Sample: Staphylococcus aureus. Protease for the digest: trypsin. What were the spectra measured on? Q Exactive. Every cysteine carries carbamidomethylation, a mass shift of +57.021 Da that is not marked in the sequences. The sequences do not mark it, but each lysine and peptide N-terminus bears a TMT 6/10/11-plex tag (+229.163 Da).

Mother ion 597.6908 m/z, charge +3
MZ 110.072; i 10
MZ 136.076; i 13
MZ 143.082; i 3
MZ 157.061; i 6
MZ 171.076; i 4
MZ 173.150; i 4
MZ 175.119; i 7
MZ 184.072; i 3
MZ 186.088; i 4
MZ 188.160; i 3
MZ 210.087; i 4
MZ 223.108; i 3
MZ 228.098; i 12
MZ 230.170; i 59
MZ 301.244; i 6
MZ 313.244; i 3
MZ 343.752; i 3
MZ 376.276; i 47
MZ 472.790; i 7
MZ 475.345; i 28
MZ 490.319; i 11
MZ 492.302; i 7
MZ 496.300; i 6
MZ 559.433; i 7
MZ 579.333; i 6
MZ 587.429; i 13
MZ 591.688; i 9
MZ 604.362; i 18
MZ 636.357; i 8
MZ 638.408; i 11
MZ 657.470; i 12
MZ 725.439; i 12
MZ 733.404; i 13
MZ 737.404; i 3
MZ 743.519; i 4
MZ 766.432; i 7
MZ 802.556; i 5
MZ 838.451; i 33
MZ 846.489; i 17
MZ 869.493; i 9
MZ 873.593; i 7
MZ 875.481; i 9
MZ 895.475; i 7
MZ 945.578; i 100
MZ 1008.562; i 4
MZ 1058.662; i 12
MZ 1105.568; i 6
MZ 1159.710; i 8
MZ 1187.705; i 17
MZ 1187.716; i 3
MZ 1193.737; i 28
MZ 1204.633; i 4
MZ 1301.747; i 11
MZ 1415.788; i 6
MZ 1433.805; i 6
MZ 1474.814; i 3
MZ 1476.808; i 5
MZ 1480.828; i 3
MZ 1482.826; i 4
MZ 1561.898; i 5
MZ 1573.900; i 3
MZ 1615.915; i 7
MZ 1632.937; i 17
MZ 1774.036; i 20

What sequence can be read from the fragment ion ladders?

For the precursor at m/z 597.6908 in charge state 3+, the neutral mass is 1790.051 Da.

From a start of water plus a proton (19.018), the y ions read from the C-terminal end:
y1 376.276: +357.258 = K(+229.16)
y2 490.319: +114.043 = N
y3 604.362: +114.043 = N
y4 733.404: +129.042 = E
y5 846.489: +113.085 = L/I
y 1105.568: +259.079 = a gap, left open
y 1204.633: +99.065 = V
Taking the last y ion from MH+ leaves 586.42 = K(+229.16) with the terminal +229.16

b series read N-terminus first; origin at a proton (1.007):
b1 587.429: +586.422 = K(+229.16) with the terminal +229.16
b 743.519: +156.090 = possibly R, or G + V (order not shown)
b 945.578: +202.059 = possibly A + M, or D + S (order not shown)
b 1058.662: +113.084 = L/I
b 1187.705: +129.043 = E
b 1301.747: +114.042 = N
b 1415.788: +114.041 = N
Between the last b ion and the whole peptide (MH+ - H2O): 357.26 = K(+229.16)

From b 743.519, y 1105.568 and the neutral mass: 57.02 = G

From these steps alone: KVG[202.059 Da]LENNK. L = Leu or Ile.

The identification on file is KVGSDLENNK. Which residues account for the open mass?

- SD: calculated 202.059, observed 202.059
Whole peptide: calculated 1790.051 Da, measured 1790.051.

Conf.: 99%
Peak identities:
* 376.276 = y1
* 490.319 = y2
* 604.362 = y3
* 733.404 = y4
* 846.489 = y5
* 1105.568 = y8
* 1204.633 = y9
* 587.429 = b1
* 343.752 = b2(2+)
* 743.519 = b3
* 945.578 = b5
* 1058.662 = b6
* 1187.705 = b7
* 1301.747 = b8
* 1415.788 = b9
* 559.433 = a1
* 1159.710 = a7
* 591.688 = precursor-H2O(3+)
* 230.170 = cleaved tag